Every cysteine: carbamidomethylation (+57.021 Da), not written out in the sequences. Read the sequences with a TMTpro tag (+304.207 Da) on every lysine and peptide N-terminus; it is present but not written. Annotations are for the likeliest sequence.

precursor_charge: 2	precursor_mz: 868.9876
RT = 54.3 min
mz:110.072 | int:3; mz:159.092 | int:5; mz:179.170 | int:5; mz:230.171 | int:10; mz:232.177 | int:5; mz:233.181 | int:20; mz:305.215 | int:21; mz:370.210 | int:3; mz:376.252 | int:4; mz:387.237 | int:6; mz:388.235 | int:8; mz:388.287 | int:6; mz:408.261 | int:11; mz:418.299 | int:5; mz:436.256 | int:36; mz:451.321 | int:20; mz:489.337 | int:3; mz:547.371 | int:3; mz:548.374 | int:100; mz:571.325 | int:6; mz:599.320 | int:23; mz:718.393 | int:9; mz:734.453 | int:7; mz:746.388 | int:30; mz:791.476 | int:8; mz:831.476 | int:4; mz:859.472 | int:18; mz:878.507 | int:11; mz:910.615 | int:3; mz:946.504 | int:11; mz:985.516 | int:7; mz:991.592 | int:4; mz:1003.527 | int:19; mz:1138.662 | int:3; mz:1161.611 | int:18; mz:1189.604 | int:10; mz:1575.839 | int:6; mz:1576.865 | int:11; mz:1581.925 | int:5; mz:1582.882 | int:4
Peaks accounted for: 451.321 -> y1; 548.374 -> y2; 734.453 -> y3; 791.476 -> y4; 878.507 -> y5; 991.592 -> y6; 1138.662 -> y7; 436.256 -> b1; 599.320 -> b2; 746.388 -> b3; 859.472 -> b4; 946.504 -> b5; 1003.527 -> b6; 1189.604 -> b7; 985.516 -> b6-18; 408.261 -> a1; 571.325 -> a2; 718.393 -> a3; 831.476 -> a4; 1161.611 -> a7; 159.092 -> imm. W; 305.215 -> tag ion
Assignment: MYFLSGWPK
Probability: 99%
Modifications: only the fixed ones
Molecular formula: C72[13C]14H127N13[15N]4O18S
Calculated monoisotopic mass: 1735.9617 Da
Intensity explained: 78%
Bond coverage: 8 of 8
From protein: Guanine nucleotide exchange factor subunit RIC1 (RIC1, Q4ADV7)
Organism: Homo sapiens
Precursor neutral mass: 1735.961 Da
Stretches of unproven order: none

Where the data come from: The origin of the sample is Homo sapiens. Sample conditions: material: cells; health: childhood B cell precursor acute lymphoblastic leukemia; extract: soluble protein after heat treatment; fraction: 56. The protein sample was treated with trypsin for digestion. Which instrument and fragmentation? Q Exactive HF and HCD.